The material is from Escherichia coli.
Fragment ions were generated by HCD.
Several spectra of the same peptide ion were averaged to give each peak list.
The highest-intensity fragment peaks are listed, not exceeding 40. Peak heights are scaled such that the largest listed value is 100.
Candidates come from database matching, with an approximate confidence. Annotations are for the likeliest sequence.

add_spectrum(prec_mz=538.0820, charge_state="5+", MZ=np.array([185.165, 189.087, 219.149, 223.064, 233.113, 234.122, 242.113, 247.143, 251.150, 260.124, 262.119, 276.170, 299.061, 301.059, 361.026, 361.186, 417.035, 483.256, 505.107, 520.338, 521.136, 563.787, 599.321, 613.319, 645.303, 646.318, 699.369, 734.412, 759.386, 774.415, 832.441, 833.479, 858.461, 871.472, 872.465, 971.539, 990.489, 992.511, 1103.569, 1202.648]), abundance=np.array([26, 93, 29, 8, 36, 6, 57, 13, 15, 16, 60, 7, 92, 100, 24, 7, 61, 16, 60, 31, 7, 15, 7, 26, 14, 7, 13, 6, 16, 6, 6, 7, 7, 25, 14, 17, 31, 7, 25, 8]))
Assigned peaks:
  233.113 y(2)
  483.256 y(4)
  646.318 y(5)
  774.415 y(6)
  990.489 y(8)
  1103.569 y(9)
  1202.648 y(10)
  189.087 b(2)
  260.124 b(3)
  242.113 b(3)-H2O
  361.186 internal VFN
Proposed sequence: STAVFNMFKHLAHVLSEKYHLVD (confidence 90%)
Monoisotopic mass: 2685.3737 Da; Share of listed intensity explained: 29%; Cleavages seen: 9 of 22; Source protein: Protein YciN (yciN, P0AB61); Protein positions: 61-83; Order not shown by the fragments: S1-T2, V4-H13, S16-E17, H20-L21, V22-D23